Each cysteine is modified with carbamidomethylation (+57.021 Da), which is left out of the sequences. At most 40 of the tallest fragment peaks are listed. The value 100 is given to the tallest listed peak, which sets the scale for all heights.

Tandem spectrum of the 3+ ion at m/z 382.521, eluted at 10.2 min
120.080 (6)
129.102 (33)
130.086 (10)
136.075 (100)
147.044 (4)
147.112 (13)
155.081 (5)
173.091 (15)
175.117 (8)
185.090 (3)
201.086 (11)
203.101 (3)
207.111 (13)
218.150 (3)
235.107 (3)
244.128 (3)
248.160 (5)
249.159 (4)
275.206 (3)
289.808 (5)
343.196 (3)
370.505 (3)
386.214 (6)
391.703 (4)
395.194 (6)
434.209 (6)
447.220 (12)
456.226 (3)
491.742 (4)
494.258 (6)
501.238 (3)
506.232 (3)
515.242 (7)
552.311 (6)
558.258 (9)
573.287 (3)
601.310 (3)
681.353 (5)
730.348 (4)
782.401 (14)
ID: YAETENYKK
ID confidence: almost certain
Alternative assignments: none in contention
PTMs: none
Chemical formula: C51H76N12O18
Calculated mass: 1144.5401 Da
Bond coverage: 7 of 8
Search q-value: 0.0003
Protein: RRM domain-containing protein (hrpr-1, Q9NLD1)
Precursor neutral mass: 1144.541 Da
Order not fixed by the main ion series: N6-Y7
Peak labels: y1-H2O 129.102 | y1-NH3 130.086 | Imm-Y 136.075 | y1 147.112 | internal AE-CO 173.091 | internal AE 201.086 | a2 207.111 | b2 235.107 | y2 275.206 | y6 2+ 391.703 | y7-H2O 2+ 447.220 | y7 2+ 456.226 | y8 2+ 491.742 | y4 552.311 | y5 681.353 | y6 782.401

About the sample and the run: The sample is from Caenorhabditis elegans. The sample: material: embryos; treatment: heat stress (26 °C); extract: GFP-Trap immunoprecipitation. The sample was digested using trypsin. Fragmentation was carried out by HCD, with Orbitrap Exploris 480 as the instrument.